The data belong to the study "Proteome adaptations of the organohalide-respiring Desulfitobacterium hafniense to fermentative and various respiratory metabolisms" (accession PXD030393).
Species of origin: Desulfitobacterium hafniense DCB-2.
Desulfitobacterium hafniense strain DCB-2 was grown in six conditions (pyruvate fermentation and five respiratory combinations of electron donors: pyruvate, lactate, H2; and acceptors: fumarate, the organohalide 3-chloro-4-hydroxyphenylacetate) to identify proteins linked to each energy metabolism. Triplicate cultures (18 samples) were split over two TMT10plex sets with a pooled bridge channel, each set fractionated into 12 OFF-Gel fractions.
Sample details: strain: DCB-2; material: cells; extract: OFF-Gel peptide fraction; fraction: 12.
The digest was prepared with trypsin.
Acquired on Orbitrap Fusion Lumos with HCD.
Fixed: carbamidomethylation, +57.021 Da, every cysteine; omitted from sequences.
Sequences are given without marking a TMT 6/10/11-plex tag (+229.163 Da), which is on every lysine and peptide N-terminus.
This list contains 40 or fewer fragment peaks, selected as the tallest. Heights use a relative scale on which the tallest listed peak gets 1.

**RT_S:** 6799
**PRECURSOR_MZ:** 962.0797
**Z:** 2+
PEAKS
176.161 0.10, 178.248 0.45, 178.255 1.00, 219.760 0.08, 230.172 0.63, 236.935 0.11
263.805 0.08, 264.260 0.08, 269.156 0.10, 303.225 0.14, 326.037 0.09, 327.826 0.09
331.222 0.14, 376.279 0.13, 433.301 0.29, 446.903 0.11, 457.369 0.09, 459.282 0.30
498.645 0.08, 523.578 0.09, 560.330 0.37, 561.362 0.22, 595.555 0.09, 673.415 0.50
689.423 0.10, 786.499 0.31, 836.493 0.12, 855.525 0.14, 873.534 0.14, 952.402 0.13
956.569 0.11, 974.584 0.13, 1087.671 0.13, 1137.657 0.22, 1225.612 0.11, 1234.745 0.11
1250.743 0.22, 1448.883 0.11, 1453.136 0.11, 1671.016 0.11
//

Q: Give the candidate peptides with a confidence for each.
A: TQTILSTLFQQGK
Reliability: near certain
Next best: none

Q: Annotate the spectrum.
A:
- 230.172: intact tag
- 303.225: a1
- 331.222: b1
- 376.279: y1
- 433.301: y2
- 459.282: b2
- 560.330: b3
- 561.362: y3
- 673.415: b4
- 689.423: y4
- 786.499: b5
- 836.493: y5
- 855.525: b6-H2O
- 873.534: b6
- 956.569: b7-H2O
- 974.584: b7
- 1087.671: b8
- 1137.657: y8
- 1234.745: b9
- 1250.743: y9

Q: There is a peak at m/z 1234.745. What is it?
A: m/z 1234.745, ion b9, the first 9 residues (TQTILSTLF), charge 1+.

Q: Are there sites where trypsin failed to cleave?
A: No, none.

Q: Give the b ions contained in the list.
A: b1, b2, b3, b4, b5, b6, b7, b8 and b9.

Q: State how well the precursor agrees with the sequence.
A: m/z calculated: 962.0694. Resulting error: +10.7 ppm.